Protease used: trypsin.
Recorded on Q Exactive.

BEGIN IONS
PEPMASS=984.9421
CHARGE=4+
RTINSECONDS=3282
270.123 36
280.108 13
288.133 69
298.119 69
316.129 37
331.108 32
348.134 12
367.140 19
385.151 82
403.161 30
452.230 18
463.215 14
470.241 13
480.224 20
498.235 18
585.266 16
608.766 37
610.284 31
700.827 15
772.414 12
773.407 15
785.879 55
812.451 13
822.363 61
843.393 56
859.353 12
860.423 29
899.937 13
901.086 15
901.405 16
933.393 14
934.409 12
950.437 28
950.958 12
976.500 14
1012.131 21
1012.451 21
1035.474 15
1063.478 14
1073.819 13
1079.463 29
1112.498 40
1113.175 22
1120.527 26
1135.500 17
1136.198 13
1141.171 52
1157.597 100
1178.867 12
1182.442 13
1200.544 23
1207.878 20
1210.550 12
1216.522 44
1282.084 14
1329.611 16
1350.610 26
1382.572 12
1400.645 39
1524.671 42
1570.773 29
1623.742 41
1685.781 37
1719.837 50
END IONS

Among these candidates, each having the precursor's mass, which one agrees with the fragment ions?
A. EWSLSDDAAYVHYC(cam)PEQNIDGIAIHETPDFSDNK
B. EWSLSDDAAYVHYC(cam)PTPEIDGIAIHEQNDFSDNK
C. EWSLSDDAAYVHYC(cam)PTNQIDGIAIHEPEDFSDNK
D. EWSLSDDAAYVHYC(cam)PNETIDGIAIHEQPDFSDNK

(D)

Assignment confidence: 0.99
What each peak is:
mz,ion
385.151,b3-H2O
288.133,a2
298.119,b2-H2O
822.363,y7
843.393,y15^2+
785.879,y14^2+
1141.171,y30^3+
1216.522,y10
1400.645,y12
316.129,b2
608.766,y10^2+
1685.781,y15
610.284,y5
403.161,b3
1079.463,y9
1120.527,y20^2+
1350.610,y23^2+
1200.544,y21^2+
1207.878,y32^3+
498.235,b4-H2O
1329.611,y11
585.266,b5-H2O
1035.474,y27^3+
700.827,y12^2+
463.215,y4
1282.084,y22^2+
933.393,y8-NH3
1073.819,y28^3+
899.937,y16^2+
1178.867,y31^3+
934.409,y8-NH3 isotope